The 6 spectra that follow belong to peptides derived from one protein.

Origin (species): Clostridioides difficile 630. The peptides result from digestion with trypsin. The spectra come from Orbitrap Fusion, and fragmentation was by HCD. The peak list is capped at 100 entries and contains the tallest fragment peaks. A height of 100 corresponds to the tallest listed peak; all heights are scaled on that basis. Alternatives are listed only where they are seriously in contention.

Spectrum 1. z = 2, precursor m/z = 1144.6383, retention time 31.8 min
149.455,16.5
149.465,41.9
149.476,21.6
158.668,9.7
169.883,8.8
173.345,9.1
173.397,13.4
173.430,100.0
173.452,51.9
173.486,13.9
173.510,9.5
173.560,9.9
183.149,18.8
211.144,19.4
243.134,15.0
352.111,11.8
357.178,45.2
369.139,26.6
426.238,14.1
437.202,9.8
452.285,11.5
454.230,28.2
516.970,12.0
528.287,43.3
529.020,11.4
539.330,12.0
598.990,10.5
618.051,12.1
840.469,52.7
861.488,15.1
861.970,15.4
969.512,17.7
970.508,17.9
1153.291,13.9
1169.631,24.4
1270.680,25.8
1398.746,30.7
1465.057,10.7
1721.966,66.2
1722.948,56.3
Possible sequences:
1. IENPLPLLQTTVEPSKPQQR	near certain, 99%
Fragment assignments: b_2 (243.134), b_3 (357.178), a_4 (426.238), b_4-NH3 (437.202), int. PLLQ (452.285), b_4 (454.230), y_4 (528.287), y_7 (840.469), y_15++ (861.488), y_8 (969.512), y_8 iso1 (970.508), y_10 (1169.631), y_11 (1270.680), y_12 (1398.746), y_15 (1721.966)

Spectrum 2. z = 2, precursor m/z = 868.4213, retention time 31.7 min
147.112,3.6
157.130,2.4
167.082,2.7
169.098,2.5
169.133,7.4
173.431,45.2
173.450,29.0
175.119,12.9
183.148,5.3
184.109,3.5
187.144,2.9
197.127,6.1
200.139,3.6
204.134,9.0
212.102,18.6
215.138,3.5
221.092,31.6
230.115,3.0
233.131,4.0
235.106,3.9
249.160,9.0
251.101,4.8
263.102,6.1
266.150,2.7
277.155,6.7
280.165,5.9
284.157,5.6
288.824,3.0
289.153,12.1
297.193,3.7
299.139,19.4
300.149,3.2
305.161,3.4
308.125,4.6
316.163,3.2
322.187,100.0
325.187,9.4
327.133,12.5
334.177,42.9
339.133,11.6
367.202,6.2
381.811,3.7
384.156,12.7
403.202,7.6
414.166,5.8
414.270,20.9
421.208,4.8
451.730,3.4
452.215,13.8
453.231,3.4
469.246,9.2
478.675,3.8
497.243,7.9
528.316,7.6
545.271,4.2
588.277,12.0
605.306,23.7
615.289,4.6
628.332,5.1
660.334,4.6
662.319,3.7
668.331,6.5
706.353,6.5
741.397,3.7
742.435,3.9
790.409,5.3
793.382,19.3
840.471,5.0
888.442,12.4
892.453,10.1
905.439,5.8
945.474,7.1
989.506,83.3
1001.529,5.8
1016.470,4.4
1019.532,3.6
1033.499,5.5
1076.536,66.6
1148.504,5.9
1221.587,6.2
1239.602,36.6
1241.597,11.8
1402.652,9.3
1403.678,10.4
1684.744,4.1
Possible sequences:
1. YGLYYSPVSTPADFR	near certain, 99%
Fragment assignments: int. PA (169.098), int. PV-CO (169.133), y_1 (175.119), int. PV (197.127), b_2 (221.092), int. DF-CO (235.106), int. LY-CO (249.160), int. YS (251.101), int. DF (263.102), int. LY (277.155), int. YY-CO (299.139), y_2-NH3 (305.161), b_3-H2O (316.163), y_2 (322.187), int. YY (327.133), b_3 (334.177), int. YYS (414.166), a_4 (469.246), b_4 (497.243), y_5-NH3 (588.277), y_5 (605.306), y_6 (706.353), y_7 (793.382), y_8 (892.453), y_9 (989.506), y_10 (1076.536), y_11-H2O (1221.587), y_11 (1239.602)

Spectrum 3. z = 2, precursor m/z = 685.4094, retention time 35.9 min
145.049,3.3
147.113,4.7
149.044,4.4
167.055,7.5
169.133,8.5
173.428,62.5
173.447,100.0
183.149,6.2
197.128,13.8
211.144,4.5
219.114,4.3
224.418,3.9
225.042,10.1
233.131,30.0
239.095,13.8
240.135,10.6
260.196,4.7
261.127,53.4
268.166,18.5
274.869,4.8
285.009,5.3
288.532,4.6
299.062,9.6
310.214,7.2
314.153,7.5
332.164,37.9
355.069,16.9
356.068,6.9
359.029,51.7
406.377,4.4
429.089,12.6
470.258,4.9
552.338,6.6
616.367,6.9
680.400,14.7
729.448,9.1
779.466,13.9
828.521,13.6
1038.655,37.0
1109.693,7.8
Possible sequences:
1. M(ox)LAPIVLEQVLK	near certain, 99%
Fragment assignments: y_1 (147.113), b_2-CH4SO (197.128), a_2 (233.131), y_2 (260.196), b_2 (261.127), b_3-CH4SO (268.166), int. PIV (310.214), b_3-H2O (314.153), b_3 (332.164), int. VLEQ (470.258), int. PIVLE (552.338), y_5 (616.367), int. PIVLEQ (680.400), y_6 (729.448), y_7 (828.521), y_9 (1038.655), y_10 (1109.693)

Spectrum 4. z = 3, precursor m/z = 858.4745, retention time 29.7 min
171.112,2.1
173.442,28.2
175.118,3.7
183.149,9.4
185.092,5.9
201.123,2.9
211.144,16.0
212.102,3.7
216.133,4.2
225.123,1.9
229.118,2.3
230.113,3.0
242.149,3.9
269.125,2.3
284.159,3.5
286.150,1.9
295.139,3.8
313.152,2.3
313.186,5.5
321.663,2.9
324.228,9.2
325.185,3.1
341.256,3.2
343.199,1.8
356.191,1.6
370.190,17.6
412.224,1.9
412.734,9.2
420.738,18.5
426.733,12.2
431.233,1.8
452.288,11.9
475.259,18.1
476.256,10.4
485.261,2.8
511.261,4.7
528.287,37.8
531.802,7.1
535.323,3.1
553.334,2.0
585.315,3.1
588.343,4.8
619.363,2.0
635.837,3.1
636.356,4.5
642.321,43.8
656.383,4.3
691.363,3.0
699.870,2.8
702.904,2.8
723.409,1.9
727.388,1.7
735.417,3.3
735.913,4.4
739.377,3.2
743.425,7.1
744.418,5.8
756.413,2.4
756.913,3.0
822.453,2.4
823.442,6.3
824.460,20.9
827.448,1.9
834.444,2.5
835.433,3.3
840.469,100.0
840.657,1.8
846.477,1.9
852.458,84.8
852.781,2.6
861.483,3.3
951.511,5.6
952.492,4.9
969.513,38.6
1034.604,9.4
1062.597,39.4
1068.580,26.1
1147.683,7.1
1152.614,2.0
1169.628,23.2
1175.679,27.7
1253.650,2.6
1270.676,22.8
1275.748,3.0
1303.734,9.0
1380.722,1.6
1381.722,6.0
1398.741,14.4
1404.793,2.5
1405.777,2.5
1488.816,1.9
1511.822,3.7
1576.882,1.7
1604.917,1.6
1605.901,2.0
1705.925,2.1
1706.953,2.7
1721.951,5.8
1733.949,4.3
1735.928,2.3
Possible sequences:
1. ERIENPLPLLQTTVEPSKPQQR	very likely, 95%
Fragment assignments: y_1 (175.118), int. PL-CO (183.149), int. PS (185.092), int. TV (201.123), int. PL (211.144), int. NP (212.102), int. SK (216.133), int. VE (229.118), int. QT (230.113), int. LQ (242.149), b_2-NH3 (269.125), b_2 (286.150), b_5-NH3++ (313.152), int. PSK (313.186), b_5++ (321.663), int. LPL (324.228), int. NPL (325.185), int. LQT (343.199), b_6++ (370.190), y_7-NH3++ (412.224), y_7++ (420.738), b_7++ (426.733), y_3 (431.233), int. PLLQ (452.288), b_8++ (475.259), y_8-H2O++ (476.256), y_8++ (485.261), b_9++ (531.802), int. PLLQT (553.334), y_10++ (585.315), b_10++ (588.343), y_11++ (635.837), b_5 (642.321), y_5 (656.383), y_12-NH3++ (691.363), y_12++ (699.870), b_12++ (702.904), b_6 (739.377), y_6 (743.425), b_13-H2O++ (744.418), y_13++ (756.413), y_13++ iso1 (756.913), y_7-H2O (822.453), y_7-NH3 (823.442), a_7 (824.460), b_7-H2O (834.444), b_7-NH3 (835.433), y_7 (840.469), b_7 (852.458), y_15++ (861.483), y_8-H2O (951.511), y_8-NH3 (952.492), y_8 (969.513), a_9 (1034.604), b_9 (1062.597), y_9 (1068.580), a_10 (1147.683), y_10-NH3 (1152.614), y_10 (1169.628), b_10 (1175.679), y_11-NH3 (1253.650), y_11 (1270.676), a_11 (1275.748), b_11 (1303.734), y_12-H2O (1380.722), y_12-NH3 (1381.722), y_12 (1398.741), b_12 (1404.793), b_13-NH3 (1488.816), y_13 (1511.822), b_14 (1604.917), y_15 (1721.951), b_15 (1733.949)

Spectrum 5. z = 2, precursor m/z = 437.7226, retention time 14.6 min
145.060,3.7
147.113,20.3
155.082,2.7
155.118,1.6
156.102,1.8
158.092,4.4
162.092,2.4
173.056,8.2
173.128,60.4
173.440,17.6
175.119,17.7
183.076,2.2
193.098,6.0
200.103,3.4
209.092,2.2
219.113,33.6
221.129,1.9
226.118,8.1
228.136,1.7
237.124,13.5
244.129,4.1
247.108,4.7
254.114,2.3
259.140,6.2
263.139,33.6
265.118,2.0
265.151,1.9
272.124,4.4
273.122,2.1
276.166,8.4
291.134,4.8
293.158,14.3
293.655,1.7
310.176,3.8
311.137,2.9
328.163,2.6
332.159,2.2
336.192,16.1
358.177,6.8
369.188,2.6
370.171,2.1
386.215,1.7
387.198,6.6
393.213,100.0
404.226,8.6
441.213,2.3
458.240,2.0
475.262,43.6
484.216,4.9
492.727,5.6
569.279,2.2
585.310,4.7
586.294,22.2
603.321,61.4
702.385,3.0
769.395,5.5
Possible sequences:
1. DGVQAQTR	near certain, 99%
Fragment assignments: a_2 (145.060), y_1-NH3 (158.092), b_2 (173.056), y_1 (175.119), a_3 (244.129), b_3-H2O (254.114), y_2-NH3 (259.140), b_3 (272.124), y_2 (276.166), y_5-H2O++ (293.158), int. QAQ (328.163), y_3-H2O (386.215), y_3-NH3 (387.198), y_3 (404.226), y_4-NH3 (458.240), y_4 (475.262), y_5-H2O (585.310), y_5-NH3 (586.294), y_5 (603.321), y_6 (702.385)

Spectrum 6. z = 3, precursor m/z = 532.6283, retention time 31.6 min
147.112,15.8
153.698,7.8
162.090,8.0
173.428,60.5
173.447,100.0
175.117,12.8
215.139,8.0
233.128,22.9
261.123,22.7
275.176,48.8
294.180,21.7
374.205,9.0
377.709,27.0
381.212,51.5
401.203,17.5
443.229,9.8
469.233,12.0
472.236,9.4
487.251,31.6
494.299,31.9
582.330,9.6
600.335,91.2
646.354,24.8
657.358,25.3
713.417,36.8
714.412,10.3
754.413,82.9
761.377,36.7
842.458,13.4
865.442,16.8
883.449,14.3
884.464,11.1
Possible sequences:
1. KAGTELLEPYLSFK	near certain, 99%
Fragment assignments: y_1 (147.112), int. PY-CO (233.128), int. PY (261.123), y_2 (294.180), int. PYL (374.205), y_6++ (377.709), y_3 (381.212), int. GTEL (401.203), b_5 (487.251), y_4 (494.299), b_6 (600.335), y_5 (657.358), b_7 (713.417), y_6 (754.413), b_8 (842.458), y_7-H2O (865.442), y_7 (883.449)

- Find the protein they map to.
  Tetracycline resistance protein Tn5397 (tetM, Q188V1).

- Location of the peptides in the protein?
  DGVQAQTR (103-110), ERIENPLPLLQTTVEPSKPQQR (337-358), IENPLPLLQTTVEPSKPQQR (339-358), YGLYYSPVSTPADFR (503-517), MLAPIVLEQVLK (518-529), KAGTELLEPYLSFK (530-543).

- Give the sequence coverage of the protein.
  That is 71 of 639 residues, so 11%.